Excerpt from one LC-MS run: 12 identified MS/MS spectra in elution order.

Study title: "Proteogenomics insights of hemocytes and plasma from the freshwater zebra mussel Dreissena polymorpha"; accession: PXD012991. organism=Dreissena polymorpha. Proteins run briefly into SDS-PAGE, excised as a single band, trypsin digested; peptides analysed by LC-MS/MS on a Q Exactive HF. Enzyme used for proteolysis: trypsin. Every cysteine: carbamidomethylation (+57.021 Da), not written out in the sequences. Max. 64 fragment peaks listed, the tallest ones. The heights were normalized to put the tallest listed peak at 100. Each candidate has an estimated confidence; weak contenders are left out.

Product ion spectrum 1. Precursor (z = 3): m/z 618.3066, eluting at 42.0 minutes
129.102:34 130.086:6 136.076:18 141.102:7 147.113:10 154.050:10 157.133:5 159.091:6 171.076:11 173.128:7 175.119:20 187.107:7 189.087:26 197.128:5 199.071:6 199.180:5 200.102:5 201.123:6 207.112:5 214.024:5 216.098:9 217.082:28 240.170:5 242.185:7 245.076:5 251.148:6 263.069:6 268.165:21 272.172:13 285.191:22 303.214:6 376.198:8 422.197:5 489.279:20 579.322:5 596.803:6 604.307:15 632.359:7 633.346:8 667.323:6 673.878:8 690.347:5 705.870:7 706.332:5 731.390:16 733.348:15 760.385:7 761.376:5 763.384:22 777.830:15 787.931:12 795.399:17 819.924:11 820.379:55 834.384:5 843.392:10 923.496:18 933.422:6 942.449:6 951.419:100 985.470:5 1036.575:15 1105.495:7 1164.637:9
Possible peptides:
  DEQQSPILVHCSAGVGR [90%]
Precursor mass error: +4.4 ppm
Assigned peaks:
175.119 y1
217.082 a2
245.076 b2
422.197 y8 2+
633.346 y12 2+
706.332 y7
733.348 b13 2+
843.392 y8
942.449 y9
Apparently also in the isolation window: SEIDM(ox)VQIKSEFERK, charge 3, m/z 618.98; its peaks: y1 147.113, y2 303.214, y4 579.322, y6 795.399, y7 923.496, y8 1036.575, y9 1164.637

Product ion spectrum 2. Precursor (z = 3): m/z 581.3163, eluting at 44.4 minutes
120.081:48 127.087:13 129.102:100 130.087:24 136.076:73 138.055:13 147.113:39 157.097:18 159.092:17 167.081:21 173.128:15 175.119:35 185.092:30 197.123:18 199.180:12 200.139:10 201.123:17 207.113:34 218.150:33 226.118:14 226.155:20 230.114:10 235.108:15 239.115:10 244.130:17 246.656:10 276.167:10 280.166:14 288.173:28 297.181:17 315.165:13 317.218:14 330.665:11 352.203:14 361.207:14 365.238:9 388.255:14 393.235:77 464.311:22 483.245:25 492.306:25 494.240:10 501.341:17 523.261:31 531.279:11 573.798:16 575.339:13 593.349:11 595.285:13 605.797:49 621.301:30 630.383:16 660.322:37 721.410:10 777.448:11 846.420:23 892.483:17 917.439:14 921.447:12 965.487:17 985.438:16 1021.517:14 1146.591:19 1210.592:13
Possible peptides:
  RVHVTQEDFELAVAK [90%]
Precursor mass error: +6.4 ppm
Protein: AAA+ ATPase domain-containing protein (DPMN_057700, A0A9D4C0Q5)
Assigned peaks:
120.081 b2-NH3 2+
129.102 y1-H2O
130.087 y1-NH3
147.113 y1
197.123 b3 2+
200.139 y2-H2O
201.123 y2-NH3
218.150 y2
230.114 TQ internal
246.656 b4 2+
288.173 b5-H2O 2+
297.181 b5 2+
317.218 y3
352.203 b6-H2O 2+
361.207 b6 2+
365.238 a3
388.255 y4
393.235 b3
464.311 a4
483.245 b8 2+
492.306 b4
501.341 y5
575.339 b5-H2O
593.349 b5
621.301 b10 2+
630.383 y6
721.410 b6
777.448 y7
892.483 y8
965.487 b8
1021.517 y9
Apparently also in the isolation window: YAPSIPKENFTAM(ox)TR, charge 3, m/z 581.29; its peaks: y1 175.119, b2 235.108, y2 276.167, y4 494.240, y5 595.285, y8 985.438, y10 1210.592

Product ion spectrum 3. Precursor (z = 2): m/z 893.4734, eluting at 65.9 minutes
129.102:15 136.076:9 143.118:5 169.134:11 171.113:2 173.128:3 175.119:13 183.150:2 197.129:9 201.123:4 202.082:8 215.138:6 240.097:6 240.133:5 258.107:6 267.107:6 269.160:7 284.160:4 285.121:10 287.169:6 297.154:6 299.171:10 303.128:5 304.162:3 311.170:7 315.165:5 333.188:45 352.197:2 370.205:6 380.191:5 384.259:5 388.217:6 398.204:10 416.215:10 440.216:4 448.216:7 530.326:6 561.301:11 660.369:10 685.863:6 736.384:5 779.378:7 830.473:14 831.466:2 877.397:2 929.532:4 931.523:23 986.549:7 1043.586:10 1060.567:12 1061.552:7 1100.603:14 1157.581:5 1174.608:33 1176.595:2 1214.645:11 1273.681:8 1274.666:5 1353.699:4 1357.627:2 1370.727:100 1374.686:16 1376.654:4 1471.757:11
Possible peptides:
  GLAGICNGGGGASAILIER [90%]
Precursor mass error: +6.7 ppm
Assigned peaks:
143.118 a2
171.113 b2
175.119 y1
299.171 b4
304.162 y2
530.326 y4
929.532 y9
986.549 y10
1043.586 y11
1100.603 y12
1214.645 y13
1374.686 y14

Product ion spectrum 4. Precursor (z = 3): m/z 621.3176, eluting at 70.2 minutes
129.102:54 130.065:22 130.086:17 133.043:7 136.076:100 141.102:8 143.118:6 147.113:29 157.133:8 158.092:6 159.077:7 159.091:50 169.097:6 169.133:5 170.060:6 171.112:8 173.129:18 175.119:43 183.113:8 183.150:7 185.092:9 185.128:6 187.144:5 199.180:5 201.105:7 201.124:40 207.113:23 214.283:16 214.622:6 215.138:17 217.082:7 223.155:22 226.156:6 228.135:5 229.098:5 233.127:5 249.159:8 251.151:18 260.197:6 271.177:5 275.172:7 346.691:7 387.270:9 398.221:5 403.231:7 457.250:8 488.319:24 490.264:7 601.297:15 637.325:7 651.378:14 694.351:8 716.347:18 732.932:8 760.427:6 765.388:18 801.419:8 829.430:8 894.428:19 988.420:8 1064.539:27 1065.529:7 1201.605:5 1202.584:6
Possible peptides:
  YPSLSLHGIEGAFSGAGAK [99%]
Precursor mass error: -3.2 ppm
Protein: Peptidase M20 dimerisation domain-containing protein (DPMN_000796, A0A9D4RS62)
Assigned peaks:
129.102 y1-H2O
130.086 y1-NH3
136.076 imm(Y)
147.113 y1
201.124 y2-NH3
233.127 a2
275.172 y3
403.231 y5
490.264 y6
601.297 y13 2+
637.325 y7
765.388 y9
801.419 y17 2+
894.428 y10
1064.539 y12
1201.605 y13

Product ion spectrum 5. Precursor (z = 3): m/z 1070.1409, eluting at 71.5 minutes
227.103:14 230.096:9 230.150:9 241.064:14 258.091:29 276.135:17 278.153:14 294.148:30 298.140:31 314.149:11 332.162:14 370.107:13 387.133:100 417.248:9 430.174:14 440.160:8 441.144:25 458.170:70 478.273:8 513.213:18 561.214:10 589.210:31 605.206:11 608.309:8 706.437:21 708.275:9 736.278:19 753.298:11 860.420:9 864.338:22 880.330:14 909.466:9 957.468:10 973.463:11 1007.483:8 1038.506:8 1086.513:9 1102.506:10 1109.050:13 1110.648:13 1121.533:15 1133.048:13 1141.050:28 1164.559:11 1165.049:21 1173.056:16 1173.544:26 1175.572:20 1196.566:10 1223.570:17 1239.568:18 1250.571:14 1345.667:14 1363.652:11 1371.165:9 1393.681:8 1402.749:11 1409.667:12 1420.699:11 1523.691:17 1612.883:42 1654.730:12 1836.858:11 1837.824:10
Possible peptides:
  CPEAMFQPSFLGM(ox)ESAGIHETTYNSIM(ox)K [90%]
Precursor mass error: -0.4 ppm
Assigned peaks:
230.096 a2
230.150 y2-CH4SO
258.091 b2
294.148 y2
298.140 PEA internal
314.149 PSF-H2O internal
332.162 PSF internal
387.133 b3
430.174 a4
440.160 b4-H2O
458.170 b4
561.214 a5
589.210 b5
608.309 y5
736.278 b6
864.338 b7
909.466 y8-CH4SO
973.463 y8
1038.506 y9-CH4SO
1102.506 y9
1141.050 y21-CH4SO 2+
1173.056 y21 2+
1175.572 y10-CH4SO
1239.568 y10
1345.667 y12-CH4SO
1409.667 y12

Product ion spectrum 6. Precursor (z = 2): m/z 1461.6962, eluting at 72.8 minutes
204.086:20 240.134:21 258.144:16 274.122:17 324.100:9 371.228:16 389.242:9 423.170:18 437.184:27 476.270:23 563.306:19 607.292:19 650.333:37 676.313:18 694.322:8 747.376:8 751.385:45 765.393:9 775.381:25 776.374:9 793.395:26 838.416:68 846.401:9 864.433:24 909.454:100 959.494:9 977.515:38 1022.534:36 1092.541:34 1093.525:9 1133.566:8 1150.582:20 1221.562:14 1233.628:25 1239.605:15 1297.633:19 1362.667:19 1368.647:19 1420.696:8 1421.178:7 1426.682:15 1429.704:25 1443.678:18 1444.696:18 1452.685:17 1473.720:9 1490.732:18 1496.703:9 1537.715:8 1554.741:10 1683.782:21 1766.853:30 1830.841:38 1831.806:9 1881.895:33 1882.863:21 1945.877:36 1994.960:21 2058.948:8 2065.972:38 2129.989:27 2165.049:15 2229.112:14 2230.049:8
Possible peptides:
  EKLCYVALDFEQEM(ox)QIASTSSSLEK [99%]
Precursor mass error: +3.6 ppm
Protein: Actin (DPMN_090958, A0A9D4QYS5)
Assigned peaks:
240.134 b2-H2O
258.144 b2
274.122 LC internal
324.100 CY internal
371.228 b3
389.242 y3
423.170 CYV internal
437.184 LCY internal
476.270 y4
563.306 y5
650.333 y6
676.313 b5-H2O
694.322 b5
751.385 y7
765.393 a6
775.381 b6-H2O
776.374 b6-NH3
793.395 b6
838.416 y8
846.401 b7-H2O
864.433 b7
909.454 y9
959.494 b8-H2O
977.515 b8
1022.534 y10
1092.541 b9
1133.566 y11-NH3
1150.582 y11
1233.628 y12-CH4SO
1239.605 b10
1297.633 y12
1362.667 y13-CH4SO
1368.647 b11
1426.682 y13
1452.685 parent-H2O 2+
1490.732 y14-CH4SO
1496.703 b12
1537.715 y14-NH3
1554.741 y14
1683.782 y15
1766.853 y16-CH4SO
1830.841 y16
1882.863 b15-H2O
1945.877 y17
1994.960 y18-CH4SO
2058.948 y18
2129.989 y19

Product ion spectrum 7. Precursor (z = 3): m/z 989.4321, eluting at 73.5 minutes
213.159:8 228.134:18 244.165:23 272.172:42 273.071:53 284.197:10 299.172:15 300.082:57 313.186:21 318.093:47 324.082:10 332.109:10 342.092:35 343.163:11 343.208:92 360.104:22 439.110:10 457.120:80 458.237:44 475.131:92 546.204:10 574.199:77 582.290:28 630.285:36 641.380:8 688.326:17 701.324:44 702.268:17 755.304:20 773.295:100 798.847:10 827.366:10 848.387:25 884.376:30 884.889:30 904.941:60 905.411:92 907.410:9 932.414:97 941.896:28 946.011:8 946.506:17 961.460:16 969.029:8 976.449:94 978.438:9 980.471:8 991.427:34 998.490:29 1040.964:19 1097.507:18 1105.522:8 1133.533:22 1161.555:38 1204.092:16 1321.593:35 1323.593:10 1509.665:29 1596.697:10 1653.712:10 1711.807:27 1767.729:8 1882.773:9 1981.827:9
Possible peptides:
  (ac)-DDSDFPPIVLDNGSGMCKAGFAGDDAPR [90%]
Precursor mass error: -3.8 ppm
Protein: Actin (DPMN_090914, A0A9D4L0N4)
Assigned peaks:
213.159 IV internal
272.172 y2
273.071 b2
300.082 DSD-H2O internal
318.093 DSD internal
332.109 a3
342.092 b3-H2O
343.163 LDN internal
343.208 y3
360.104 b3
457.120 b4-H2O
458.237 y4
475.131 b4
630.285 y6
701.324 y7
798.847 y16 2+
848.387 y8
905.411 y9
976.449 y10
1596.697 y16

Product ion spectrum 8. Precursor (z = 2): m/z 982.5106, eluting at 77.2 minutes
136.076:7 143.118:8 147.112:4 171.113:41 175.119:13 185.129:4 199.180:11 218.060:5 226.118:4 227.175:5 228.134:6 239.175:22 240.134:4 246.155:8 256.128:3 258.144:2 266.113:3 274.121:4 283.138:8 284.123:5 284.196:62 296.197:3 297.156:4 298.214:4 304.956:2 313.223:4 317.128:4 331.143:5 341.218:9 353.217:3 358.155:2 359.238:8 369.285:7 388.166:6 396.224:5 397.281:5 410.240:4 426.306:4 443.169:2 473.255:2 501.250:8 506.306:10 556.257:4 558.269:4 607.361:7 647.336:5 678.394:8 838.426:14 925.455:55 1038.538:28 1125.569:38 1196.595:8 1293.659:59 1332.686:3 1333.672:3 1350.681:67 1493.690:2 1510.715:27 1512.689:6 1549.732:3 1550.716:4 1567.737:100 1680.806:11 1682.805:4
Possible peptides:
  VALIGCGPASISCATFLAR [99%]
Precursor mass error: +2.4 ppm
Protein: Dihydropyrimidine dehydrogenase [NADP(+)] (DPMN_064055, A0A9D4CCY5)
Assigned peaks:
143.118 a2
171.113 b2
175.119 y1
185.129 AL internal
199.180 LI-CO internal
218.060 GC internal
226.118 GPA internal
227.175 LI internal
246.155 y2
256.128 PAS internal
284.196 b3
298.214 ALI internal
331.143 IGC internal
359.238 y3
369.285 a4
388.166 IGCG internal
397.281 b4
506.306 y4
607.361 y5
647.336 y12 2+
678.394 y6
838.426 y7
925.455 y8
1038.538 y9
1125.569 y10
1196.595 y11
1293.659 y12
1332.686 y13-H2O
1333.672 y13-NH3
1350.681 y13
1493.690 y14-NH3
1510.715 y14
1549.732 y15-H2O
1550.716 y15-NH3
1567.737 y15
1680.806 y16

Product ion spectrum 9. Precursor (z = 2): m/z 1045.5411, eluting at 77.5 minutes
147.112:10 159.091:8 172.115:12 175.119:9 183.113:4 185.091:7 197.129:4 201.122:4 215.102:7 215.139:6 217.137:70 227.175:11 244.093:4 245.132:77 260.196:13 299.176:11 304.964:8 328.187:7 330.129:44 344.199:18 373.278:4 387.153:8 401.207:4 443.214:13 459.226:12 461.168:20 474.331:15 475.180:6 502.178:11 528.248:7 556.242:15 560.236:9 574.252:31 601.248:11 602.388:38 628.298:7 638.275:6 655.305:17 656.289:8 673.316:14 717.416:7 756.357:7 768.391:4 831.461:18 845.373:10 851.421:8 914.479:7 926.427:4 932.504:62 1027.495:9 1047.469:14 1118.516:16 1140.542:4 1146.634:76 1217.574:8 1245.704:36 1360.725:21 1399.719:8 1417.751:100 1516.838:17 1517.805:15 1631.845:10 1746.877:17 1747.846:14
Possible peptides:
  MLVDDVGDVTITNDGATILK [99%]
Precursor mass error: +3.0 ppm
Protein: T-complex protein 1 subunit alpha (DPMN_102628, A0A9D4LJC9)
Assigned peaks:
147.112 y1
183.113 VT-H2O internal
197.129 TI-H2O internal
201.122 VT internal
215.102 VD internal
215.139 TI internal
217.137 a2
227.175 IL internal
244.093 DGA internal
245.132 b2
260.196 y2
328.187 LVD internal
330.129 VDD internal
344.199 b3
373.278 y3
387.153 DDVG internal
443.214 LVDD internal
459.226 b4
474.331 y4
556.242 b5-H2O
574.252 b5
602.388 y6
655.305 b6-H2O
673.316 b6
717.416 y7
831.461 y8
845.373 b8
914.479 y9-H2O
926.427 b9-H2O
932.504 y9
1140.542 b11-H2O
1146.634 y11
1245.704 y12
1360.725 y13
1417.751 y14
1516.838 y15
1631.845 y16
1746.877 y17

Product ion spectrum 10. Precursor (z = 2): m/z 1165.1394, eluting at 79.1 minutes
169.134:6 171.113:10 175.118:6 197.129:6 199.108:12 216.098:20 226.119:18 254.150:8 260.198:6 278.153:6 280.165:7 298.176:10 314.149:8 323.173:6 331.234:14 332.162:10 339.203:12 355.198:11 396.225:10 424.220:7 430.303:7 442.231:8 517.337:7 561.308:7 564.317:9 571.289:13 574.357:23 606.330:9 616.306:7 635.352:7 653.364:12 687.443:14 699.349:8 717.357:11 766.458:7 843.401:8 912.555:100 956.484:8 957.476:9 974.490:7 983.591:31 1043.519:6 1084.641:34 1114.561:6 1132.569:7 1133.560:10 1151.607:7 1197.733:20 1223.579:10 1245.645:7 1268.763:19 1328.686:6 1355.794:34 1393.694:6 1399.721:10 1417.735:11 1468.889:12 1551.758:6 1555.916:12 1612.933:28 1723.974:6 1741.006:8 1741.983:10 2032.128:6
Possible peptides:
  TPVGSFQGSLSALTAPQLGSVAIK [99%]
Precursor mass error: -2.0 ppm
Protein: acetyl-CoA C-acetyltransferase (DPMN_055698, A0A9D4CQF0)
Assigned peaks:
169.134 PV-CO internal
171.113 a2
197.129 PV internal
199.108 b2
226.119 PQ internal
254.150 PVG internal
260.198 y2
280.165 b3-H2O
298.176 b3
331.234 y3
339.203 PQL internal
355.198 b4
396.225 PQLG internal
424.220 b5-H2O
430.303 y4
442.231 b5
517.337 y5
571.289 b6-H2O
574.357 y6
687.443 y7
699.349 b7-H2O
717.357 b7
843.401 b9-H2O
912.555 y9
956.484 b10-H2O
957.476 b10-NH3
974.490 b10
983.591 y10
1043.519 b11-H2O
1084.641 y11
1114.561 b12-H2O
1132.569 b12
1197.733 y12
1245.645 b13
1268.763 y13
1328.686 b14-H2O
1355.794 y14
1399.721 b15-H2O
1417.735 b15
1468.889 y15
1555.916 y16
1612.933 y17
1723.974 y18-NH3
1741.006 y18
2032.128 y21

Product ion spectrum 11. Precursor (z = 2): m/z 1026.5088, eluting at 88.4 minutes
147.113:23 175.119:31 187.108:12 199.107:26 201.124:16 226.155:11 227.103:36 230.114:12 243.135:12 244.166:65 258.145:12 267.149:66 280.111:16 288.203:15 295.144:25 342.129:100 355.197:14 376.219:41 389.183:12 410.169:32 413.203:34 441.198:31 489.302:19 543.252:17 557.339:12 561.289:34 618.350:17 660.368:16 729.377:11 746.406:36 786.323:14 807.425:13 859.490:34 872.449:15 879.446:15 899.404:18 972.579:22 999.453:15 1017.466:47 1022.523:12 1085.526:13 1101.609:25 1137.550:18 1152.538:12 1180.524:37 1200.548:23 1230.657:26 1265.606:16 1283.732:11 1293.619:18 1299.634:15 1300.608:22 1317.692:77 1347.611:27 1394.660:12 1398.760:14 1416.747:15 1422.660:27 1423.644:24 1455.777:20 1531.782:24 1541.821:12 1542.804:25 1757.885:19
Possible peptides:
  FFPEDVSEELIQEITQK [99%]
Precursor mass error: -3.3 ppm
Protein: FERM domain-containing protein (DPMN_055454, A0A9D4CQT9)
Assigned peaks:
147.113 y1
258.145 y2-NH3
267.149 a2
295.144 b2
342.129 PED internal
376.219 y3
441.198 PEDV internal
489.302 y4
618.350 y5
729.377 y6-NH3
746.406 y6
859.490 y7
879.446 y15 2+
972.579 y8
1101.609 y9
1230.657 y10
1317.692 y11
1398.760 y12-H2O
1416.747 y12
1531.782 y13
1757.885 y15

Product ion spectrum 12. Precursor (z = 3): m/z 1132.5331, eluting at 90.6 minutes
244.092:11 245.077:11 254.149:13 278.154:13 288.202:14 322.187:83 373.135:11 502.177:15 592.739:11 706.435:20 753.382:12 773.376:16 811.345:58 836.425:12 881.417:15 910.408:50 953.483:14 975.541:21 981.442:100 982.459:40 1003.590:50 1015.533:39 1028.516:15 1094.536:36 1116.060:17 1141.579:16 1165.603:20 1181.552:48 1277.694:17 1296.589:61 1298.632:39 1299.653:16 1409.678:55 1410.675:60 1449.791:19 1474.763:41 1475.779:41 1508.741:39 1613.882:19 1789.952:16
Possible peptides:
  EKMDLIDLEDEQIDAEVLDSLAVNMEDFR [90%]
Precursor mass error: -0.6 ppm
Protein: AAA ATPase AAA+ lid domain-containing protein (DPMN_084469, A0A9D4BIK2)
Assigned peaks:
244.092 b4-NH3 2+
245.077 ED internal
322.187 y2
373.135 DEQ internal
502.177 EDEQ internal
811.345 y6
910.408 y7
981.442 y8
1094.536 y9
1181.552 y10
1296.589 y11
1409.678 y12
1410.675 y12 isotope
1508.741 y13